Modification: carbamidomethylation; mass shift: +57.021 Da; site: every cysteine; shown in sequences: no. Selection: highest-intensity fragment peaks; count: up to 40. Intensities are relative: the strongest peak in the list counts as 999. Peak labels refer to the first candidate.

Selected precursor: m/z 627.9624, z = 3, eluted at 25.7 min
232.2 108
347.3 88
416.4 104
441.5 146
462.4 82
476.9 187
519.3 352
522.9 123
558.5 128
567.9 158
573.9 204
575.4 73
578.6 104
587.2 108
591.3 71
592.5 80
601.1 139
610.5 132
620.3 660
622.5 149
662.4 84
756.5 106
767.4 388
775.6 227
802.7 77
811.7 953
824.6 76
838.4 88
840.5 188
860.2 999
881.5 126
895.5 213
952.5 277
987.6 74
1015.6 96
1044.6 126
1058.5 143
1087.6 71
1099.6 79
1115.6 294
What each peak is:
mz,ion
232.2,y_2
347.3,y_3
462.4,y_4
519.3,y_5
620.3,y_6
767.4,y_7
838.4,y_8
895.5,y_9
811.7,y_16²⁺
860.2,y_17²⁺
573.9,y_17³⁺
987.6,b_9
1044.6,b_10
522.9,b_10²⁺
1115.6,b_11
558.5,b_11²⁺
1087.6,a_11
Possible sequences:
* YPAERPTTAGAFTGDDGR | 0.99
Molecular formula: C80H120N24O29
Bond coverage: 10 of 17
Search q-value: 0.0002
Measured neutral mass: 1880.865 Da

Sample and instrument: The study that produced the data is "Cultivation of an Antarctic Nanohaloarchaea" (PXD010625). Recorded for this sample: run type: fraction series; organism: Candidatus Nanohaloarchaeum antarcticus with Halorubrum lacusprofundi (enrichment co-culture); material: cells (whole cell protein extract); extract: SDS-PAGE gel slice, in-gel trypsin digest; fraction: gel slice 52-95 kDa. The proteins were cleaved with trypsin. For these measurements the instrument was Orbitrap Fusion Lumos. Fragment masses are of low resolution, good to about 0.5 m/z.